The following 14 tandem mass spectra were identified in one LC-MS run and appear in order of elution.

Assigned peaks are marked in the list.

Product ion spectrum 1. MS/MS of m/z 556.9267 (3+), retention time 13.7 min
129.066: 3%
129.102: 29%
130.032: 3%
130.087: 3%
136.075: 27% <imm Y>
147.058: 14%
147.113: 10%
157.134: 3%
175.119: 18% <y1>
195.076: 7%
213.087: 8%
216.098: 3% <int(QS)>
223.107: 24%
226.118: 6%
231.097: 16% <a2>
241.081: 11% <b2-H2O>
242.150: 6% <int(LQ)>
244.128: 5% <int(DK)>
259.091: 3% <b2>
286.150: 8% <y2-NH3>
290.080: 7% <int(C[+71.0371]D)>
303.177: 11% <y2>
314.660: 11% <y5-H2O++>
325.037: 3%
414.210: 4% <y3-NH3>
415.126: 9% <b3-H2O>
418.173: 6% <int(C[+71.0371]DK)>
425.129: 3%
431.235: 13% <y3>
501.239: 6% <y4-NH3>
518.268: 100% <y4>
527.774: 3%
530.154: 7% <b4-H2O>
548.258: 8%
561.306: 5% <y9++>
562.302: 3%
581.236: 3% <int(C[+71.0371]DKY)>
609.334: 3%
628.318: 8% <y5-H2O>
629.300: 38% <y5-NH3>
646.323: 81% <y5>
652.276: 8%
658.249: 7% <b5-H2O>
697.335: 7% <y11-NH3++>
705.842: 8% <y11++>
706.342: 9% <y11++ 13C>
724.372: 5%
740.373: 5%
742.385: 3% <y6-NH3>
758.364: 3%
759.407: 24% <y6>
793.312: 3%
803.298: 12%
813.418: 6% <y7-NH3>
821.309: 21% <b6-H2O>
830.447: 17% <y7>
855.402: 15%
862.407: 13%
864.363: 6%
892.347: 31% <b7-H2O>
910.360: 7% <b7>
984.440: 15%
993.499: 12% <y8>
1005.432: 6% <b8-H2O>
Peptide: EEC[+71.0371]DKYALQSQQR (99%)
Calculated mass: 1667.7573 Da | Share of listed intensity explained: 73% | Neutral mass: 1667.758 Da

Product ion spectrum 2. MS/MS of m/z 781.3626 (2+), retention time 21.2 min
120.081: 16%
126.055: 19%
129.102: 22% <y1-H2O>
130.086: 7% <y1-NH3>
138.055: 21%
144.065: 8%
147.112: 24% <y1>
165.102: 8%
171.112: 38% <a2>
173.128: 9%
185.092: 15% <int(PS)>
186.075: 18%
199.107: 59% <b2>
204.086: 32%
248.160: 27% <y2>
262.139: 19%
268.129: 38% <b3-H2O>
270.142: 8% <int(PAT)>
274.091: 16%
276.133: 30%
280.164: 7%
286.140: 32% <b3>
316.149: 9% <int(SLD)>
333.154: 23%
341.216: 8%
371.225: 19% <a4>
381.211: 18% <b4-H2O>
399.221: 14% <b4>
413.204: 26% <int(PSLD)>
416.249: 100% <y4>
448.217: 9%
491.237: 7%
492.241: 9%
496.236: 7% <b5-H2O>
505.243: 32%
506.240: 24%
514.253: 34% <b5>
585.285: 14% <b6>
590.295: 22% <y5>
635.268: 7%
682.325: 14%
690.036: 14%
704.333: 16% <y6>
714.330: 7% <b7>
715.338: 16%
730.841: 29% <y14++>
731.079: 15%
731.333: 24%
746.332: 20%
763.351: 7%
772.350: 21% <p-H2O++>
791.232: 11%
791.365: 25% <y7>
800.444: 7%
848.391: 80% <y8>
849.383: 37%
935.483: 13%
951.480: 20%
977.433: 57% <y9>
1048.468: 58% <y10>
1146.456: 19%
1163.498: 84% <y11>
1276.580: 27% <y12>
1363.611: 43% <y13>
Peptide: TPSLDAEGSNC[+71.0371]PATK (99%)
Calculated mass: 1560.7090 Da | Share of listed intensity explained: 65% | Neutral mass: 1560.711 Da

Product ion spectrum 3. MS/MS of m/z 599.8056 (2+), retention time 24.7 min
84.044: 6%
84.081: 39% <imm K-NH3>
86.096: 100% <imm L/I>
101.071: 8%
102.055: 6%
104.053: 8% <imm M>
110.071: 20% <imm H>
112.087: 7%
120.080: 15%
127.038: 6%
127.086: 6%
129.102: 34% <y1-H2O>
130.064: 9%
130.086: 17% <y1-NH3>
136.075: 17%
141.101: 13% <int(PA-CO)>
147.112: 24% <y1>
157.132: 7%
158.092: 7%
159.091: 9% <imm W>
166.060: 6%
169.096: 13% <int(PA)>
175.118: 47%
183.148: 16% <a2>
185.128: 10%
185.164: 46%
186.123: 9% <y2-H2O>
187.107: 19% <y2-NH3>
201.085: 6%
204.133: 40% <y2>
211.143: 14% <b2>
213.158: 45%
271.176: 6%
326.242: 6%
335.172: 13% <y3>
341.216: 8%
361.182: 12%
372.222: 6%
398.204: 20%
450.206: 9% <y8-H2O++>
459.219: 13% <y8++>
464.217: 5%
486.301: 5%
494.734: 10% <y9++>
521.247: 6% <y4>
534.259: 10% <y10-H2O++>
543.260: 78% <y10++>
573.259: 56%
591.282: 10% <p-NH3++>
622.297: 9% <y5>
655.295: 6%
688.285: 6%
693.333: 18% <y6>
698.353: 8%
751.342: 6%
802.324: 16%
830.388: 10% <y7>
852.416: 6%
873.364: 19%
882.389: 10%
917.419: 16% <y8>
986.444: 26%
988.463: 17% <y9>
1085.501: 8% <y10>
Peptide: LPASHATWMGK (99%)
Calculated mass: 1197.5965 Da | Share of listed intensity explained: 56% | Neutral mass: 1197.597 Da

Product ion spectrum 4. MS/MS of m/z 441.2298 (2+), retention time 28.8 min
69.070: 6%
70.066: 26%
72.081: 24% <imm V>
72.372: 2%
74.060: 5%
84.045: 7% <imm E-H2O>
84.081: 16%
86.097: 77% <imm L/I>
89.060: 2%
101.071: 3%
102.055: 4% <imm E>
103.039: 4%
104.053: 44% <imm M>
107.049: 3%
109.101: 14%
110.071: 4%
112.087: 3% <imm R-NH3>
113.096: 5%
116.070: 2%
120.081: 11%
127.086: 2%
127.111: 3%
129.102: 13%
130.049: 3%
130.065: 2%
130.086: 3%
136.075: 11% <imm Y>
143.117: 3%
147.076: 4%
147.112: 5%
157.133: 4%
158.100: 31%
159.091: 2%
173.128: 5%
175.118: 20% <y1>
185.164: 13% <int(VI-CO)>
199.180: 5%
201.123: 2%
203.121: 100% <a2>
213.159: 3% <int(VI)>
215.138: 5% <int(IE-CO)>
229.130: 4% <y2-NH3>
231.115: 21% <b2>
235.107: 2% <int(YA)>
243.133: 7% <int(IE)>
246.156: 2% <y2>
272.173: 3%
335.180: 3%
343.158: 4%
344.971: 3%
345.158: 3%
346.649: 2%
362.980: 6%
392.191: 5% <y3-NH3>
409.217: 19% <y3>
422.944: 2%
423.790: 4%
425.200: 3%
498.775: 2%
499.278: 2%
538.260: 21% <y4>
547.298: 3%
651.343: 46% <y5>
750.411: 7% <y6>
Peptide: MVIEYAR (99%)
Calculated mass: 880.4477 Da | Share of listed intensity explained: 66% | Neutral mass: 880.445 Da

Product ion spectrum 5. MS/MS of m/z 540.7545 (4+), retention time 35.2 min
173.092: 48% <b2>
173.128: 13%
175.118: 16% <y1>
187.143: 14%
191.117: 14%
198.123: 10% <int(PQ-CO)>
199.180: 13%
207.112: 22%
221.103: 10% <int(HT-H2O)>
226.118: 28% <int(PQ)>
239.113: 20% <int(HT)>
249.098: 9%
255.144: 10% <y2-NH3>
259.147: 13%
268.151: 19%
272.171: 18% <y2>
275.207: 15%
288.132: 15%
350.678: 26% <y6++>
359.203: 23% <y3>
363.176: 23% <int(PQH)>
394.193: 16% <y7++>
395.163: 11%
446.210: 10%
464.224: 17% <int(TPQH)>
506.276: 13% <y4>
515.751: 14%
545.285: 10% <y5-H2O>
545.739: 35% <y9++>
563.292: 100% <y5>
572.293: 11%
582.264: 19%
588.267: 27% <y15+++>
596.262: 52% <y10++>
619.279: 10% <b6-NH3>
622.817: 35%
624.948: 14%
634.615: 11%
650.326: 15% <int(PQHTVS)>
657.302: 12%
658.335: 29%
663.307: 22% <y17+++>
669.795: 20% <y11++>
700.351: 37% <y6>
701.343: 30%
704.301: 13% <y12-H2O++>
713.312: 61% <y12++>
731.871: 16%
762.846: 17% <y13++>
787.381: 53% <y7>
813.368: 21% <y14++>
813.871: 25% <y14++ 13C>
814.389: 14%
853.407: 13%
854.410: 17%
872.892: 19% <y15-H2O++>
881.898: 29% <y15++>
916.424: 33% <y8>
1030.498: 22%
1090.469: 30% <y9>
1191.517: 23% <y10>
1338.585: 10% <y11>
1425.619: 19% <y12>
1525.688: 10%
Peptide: ATPQHTVSFTC[+71.0371]ESHGFSPR (99%)
Calculated mass: 2158.9854 Da | Share of listed intensity explained: 69% | Neutral mass: 2158.989 Da

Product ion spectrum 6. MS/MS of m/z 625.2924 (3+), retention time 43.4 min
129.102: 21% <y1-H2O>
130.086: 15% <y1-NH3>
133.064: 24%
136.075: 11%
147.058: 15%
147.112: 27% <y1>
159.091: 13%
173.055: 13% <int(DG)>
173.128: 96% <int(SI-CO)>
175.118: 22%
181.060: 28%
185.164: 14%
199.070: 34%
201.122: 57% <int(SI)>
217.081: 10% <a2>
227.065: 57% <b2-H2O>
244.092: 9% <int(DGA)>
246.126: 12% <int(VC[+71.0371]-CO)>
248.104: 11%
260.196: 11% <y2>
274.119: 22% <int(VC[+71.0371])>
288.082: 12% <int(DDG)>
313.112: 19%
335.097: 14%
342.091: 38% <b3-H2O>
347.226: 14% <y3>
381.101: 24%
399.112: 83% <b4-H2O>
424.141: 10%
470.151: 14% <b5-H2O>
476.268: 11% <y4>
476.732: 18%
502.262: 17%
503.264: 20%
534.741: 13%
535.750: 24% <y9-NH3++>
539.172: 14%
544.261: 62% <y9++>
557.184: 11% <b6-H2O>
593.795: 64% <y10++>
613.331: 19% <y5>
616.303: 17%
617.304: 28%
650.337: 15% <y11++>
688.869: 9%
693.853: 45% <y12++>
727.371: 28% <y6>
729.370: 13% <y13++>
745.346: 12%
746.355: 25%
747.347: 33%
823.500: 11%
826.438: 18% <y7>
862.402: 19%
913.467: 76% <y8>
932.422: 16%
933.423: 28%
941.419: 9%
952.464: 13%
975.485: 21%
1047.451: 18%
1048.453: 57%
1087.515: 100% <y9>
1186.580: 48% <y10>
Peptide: EDDGASIVC[+71.0371]SVNHESLK (99%)
Calculated mass: 1872.8524 Da | Share of listed intensity explained: 62% | Neutral mass: 1872.855 Da

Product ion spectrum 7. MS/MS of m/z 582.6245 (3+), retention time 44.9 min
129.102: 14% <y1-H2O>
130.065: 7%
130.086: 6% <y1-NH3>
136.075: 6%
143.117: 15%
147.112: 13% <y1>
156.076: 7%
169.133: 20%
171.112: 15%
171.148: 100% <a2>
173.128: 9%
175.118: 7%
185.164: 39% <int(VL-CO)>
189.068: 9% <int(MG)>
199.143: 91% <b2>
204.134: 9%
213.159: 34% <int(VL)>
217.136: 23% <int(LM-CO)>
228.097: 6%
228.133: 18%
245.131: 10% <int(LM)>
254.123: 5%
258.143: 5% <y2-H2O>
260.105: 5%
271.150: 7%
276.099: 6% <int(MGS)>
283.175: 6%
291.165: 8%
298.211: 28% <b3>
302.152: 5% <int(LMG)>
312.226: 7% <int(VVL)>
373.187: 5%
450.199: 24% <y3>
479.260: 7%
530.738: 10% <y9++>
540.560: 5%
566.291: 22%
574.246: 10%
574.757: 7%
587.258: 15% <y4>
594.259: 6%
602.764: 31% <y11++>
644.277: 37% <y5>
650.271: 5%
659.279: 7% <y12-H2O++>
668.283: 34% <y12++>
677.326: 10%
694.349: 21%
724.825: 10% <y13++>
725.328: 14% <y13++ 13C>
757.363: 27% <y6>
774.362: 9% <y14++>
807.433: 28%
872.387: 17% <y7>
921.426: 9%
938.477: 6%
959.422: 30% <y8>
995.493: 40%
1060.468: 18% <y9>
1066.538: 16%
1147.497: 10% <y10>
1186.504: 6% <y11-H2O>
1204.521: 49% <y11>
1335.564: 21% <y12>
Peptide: VVVLMGSTSDLGHC[+71.0371]EK (99%)
Calculated mass: 1744.8488 Da | Share of listed intensity explained: 69% | Neutral mass: 1744.852 Da
Likely also present: VAGMLQSFQGK, charge 2, m/z 583.31; its peaks: b2 171.112, y2 204.134, b3 228.133, y4 479.260, y5 566.291, y6 694.349, y7 807.433, y8 938.477, y9 995.493

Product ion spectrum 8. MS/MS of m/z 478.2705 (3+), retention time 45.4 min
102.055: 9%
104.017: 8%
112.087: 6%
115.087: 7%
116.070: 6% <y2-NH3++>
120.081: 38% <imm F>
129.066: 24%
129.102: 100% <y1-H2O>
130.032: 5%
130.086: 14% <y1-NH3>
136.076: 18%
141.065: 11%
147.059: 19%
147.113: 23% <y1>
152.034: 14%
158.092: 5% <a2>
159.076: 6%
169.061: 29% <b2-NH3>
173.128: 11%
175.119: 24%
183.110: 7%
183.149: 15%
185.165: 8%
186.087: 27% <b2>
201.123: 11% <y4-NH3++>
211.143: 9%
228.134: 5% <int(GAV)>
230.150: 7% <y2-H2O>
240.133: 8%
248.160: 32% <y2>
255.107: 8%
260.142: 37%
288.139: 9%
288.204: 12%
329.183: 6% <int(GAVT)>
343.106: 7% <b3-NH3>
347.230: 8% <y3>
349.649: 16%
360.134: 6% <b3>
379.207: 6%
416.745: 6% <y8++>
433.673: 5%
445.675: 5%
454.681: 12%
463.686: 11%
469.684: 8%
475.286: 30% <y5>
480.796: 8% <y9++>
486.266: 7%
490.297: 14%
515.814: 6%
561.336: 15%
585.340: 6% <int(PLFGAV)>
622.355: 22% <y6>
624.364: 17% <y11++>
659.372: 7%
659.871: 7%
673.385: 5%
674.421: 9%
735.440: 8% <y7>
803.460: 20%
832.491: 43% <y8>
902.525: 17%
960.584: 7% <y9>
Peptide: GQC[+71.0371]IKPLFGAVTK (99%)
Calculated mass: 1431.7908 Da | Share of listed intensity explained: 51% | Neutral mass: 1431.790 Da

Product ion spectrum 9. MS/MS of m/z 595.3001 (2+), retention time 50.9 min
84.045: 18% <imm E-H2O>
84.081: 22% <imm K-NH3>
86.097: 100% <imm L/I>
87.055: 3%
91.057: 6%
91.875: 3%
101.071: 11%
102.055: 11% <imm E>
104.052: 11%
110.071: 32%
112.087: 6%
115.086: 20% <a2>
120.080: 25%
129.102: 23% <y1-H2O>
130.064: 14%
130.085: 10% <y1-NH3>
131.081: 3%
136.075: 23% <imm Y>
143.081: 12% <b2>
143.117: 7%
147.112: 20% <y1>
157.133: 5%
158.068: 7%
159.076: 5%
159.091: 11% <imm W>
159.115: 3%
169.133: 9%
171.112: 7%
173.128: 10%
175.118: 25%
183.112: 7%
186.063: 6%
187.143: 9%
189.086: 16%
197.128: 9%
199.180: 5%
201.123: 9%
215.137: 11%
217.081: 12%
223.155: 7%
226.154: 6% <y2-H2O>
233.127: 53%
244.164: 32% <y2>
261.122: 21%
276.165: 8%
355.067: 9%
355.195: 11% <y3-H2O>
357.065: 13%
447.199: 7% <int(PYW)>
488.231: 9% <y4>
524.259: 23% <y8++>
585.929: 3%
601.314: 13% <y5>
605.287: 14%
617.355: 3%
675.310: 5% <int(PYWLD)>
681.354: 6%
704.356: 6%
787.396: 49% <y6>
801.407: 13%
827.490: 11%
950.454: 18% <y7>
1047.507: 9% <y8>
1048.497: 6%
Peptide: AAPYWLDEPK (99%)
Calculated mass: 1188.5815 Da | Share of listed intensity explained: 50% | Neutral mass: 1188.586 Da

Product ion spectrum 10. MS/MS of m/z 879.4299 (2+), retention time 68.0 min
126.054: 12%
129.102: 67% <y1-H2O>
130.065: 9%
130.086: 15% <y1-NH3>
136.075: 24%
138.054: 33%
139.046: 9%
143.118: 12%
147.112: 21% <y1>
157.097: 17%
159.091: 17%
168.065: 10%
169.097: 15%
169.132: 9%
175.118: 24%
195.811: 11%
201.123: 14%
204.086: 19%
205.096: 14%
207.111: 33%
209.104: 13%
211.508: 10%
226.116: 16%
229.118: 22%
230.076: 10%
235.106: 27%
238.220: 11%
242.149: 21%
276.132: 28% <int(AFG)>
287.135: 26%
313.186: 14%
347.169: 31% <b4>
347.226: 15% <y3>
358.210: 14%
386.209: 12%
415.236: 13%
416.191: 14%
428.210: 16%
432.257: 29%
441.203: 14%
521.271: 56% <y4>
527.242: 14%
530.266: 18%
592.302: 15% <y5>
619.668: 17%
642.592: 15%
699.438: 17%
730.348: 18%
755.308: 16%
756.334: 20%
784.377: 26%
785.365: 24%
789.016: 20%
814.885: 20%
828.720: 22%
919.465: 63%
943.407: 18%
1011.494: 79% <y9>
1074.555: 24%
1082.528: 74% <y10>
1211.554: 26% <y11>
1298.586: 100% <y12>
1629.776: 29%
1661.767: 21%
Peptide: AAFGLSEAGFNTAC[+71.0371]VTK (99%)
Calculated mass: 1756.8454 Da | Share of listed intensity explained: 35% | Neutral mass: 1756.845 Da

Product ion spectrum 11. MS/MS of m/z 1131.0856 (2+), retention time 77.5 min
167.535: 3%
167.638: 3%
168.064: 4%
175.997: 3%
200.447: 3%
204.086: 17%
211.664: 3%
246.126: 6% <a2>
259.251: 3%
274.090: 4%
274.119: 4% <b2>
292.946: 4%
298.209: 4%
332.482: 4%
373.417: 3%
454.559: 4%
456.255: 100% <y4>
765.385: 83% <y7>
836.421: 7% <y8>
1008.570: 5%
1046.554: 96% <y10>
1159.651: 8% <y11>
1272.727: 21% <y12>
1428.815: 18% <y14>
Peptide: C[+71.0371]VGSGGATEGVLLPLAPPDPSPR (90%)
Calculated mass: 2260.1522 Da | Share of listed intensity explained: 84% | Neutral mass: 2260.157 Da

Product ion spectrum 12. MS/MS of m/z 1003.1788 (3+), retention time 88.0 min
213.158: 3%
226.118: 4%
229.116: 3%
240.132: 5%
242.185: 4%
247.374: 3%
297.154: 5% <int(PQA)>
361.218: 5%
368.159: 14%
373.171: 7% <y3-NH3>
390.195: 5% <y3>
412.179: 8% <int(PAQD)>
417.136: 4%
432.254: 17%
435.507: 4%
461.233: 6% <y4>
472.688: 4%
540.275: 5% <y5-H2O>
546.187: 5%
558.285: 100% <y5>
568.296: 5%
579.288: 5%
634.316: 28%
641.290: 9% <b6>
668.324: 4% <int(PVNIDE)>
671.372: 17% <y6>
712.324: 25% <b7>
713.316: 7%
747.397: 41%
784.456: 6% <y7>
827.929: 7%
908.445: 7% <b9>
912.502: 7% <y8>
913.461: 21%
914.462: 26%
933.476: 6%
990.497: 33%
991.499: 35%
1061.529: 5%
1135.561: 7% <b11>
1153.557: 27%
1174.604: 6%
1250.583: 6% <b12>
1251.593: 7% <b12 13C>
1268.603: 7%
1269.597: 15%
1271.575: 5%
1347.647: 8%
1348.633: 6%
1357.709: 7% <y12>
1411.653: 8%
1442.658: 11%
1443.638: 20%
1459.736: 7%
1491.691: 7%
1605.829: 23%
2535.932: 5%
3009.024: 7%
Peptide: SPQAQEAPVNIDEGLTGC[+71.0371]TIQLLPAQDK (90%)
Calculated mass: 3006.4968 Da | Share of listed intensity explained: 34% | Neutral mass: 3006.515 Da

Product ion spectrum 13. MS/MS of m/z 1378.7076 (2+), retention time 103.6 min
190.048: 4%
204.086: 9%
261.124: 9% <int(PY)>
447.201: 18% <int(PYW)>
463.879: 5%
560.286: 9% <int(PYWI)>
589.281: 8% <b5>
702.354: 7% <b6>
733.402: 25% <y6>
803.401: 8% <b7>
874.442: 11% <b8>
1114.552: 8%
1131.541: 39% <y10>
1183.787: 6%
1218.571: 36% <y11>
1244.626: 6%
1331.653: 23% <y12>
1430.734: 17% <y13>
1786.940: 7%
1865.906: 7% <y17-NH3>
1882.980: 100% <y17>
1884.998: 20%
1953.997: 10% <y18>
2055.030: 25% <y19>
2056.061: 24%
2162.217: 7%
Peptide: AAPYWITAPQNLVLSPGEDGTLIC[+71.0371]R (90%)
Calculated mass: 2755.4003 Da | Share of listed intensity explained: 79% | Neutral mass: 2755.401 Da

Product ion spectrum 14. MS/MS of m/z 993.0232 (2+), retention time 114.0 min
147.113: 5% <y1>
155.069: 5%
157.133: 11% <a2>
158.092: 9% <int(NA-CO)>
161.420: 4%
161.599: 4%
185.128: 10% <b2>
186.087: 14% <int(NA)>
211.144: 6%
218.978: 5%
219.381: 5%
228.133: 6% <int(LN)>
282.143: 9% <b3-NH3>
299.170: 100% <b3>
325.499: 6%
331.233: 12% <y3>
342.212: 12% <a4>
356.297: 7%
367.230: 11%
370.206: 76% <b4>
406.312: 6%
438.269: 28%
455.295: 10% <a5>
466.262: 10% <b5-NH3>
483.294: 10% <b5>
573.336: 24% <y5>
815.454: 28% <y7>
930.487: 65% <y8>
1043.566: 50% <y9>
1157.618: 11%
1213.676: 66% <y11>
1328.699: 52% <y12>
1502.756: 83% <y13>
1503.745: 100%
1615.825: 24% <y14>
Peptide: ALNALC[+71.0371]DGLIDELNQALK (99%)
Calculated mass: 1984.0299 Da | Share of listed intensity explained: 78% | Neutral mass: 1984.032 Da

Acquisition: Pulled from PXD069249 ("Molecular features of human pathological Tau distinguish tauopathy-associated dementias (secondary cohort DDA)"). Origin (species): Homo sapiens. Sample conditions: material: brain tissue, Brodmann area 39; extract: sarkosyl-insoluble fraction; clinical group: Pick's disease. Cleavage enzyme: trypsin. The fragmentation method was HCD, and the measurements were made on Q Exactive HF.